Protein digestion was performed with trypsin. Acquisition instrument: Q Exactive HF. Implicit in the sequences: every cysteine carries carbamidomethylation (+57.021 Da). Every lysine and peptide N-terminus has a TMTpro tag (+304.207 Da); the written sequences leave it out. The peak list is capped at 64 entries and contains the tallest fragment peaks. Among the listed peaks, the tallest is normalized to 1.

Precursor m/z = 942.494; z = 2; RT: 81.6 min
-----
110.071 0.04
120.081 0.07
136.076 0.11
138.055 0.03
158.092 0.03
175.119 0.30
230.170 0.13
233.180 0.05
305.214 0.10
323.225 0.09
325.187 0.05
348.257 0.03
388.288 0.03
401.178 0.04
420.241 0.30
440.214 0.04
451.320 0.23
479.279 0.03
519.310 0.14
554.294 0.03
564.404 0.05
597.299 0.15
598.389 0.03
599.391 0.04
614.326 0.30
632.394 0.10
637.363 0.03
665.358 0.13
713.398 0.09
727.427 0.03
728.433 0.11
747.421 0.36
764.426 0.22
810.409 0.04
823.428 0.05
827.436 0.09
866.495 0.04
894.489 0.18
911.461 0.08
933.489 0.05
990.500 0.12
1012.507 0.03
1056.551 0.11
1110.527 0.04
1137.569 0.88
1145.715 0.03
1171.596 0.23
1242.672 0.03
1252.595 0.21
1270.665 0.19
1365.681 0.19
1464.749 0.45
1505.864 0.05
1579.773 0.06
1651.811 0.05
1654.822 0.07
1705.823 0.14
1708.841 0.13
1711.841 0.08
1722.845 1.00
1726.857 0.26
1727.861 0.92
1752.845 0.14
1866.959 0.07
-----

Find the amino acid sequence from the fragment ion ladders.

Precursor m/z 942.494 at 2+ works out to 1882.973 Da neutral mass.

y ions, from the C-terminus, starting at water plus a proton (19.018):
y1 175.119: +156.101 = R
y? 614.326: +439.207 = residues left unassigned
y? 713.398: +99.072 = V
y? 827.436: +114.038 = N
y? 990.500: +163.064 = Y
y? 1137.569: +147.069 = F
y? 1252.595: +115.026 = D
y? 1365.681: +113.086 = L/I
y? 1464.749: +99.068 = V
Gap from the last y ion to MH+: 419.23 = D with the terminal +304.21

b series | from N-terminus | start H+ (1.007):
b1 420.241: +419.234 = D with the terminal +304.21
b2 519.310: +99.069 = V
b3 632.394: +113.084 = L/I
b4 747.421: +115.027 = D
b5 894.489: +147.068 = F
b7 1171.596: +277.107 = maybe N + Y; order not shown
b8 1270.665: +99.069 = V

Reading, N- to C-terminus: DVLDFYNV<439.207>R (unresolved stretches are given as masses). L is written for L/I.

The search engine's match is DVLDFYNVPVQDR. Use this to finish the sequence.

The gap of 439.207 is PVQD, calculated 439.207.
Calculated mass 1882.975 Da; observed 1882.973 Da.

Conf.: 0.99
Annotation: 1137.57 -> y9, 1464.75 -> y12, 747.42 -> b4, 175.12 -> y1, 614.33 -> y5, 420.24 -> b1, 1171.60 -> b7, 1252.60 -> y10, 1270.67 -> b8, 1365.68 -> y11, 894.49 -> b5, 597.30 -> y5-NH3, 519.31 -> b2, 990.50 -> y8, 136.08 -> Y immonium, 632.39 -> b3, 305.21 -> cleaved tag, 827.44 -> y7, 713.40 -> y6, 120.08 -> F immonium, 933.49 -> p-H2O++, 325.19 -> internal-PVQ, 440.21 -> internal-PVQD, 810.41 -> y7-NH3, 866.50 -> a5, 401.18 -> y3-NH3, 158.09 -> y1-NH3, 1242.67 -> a8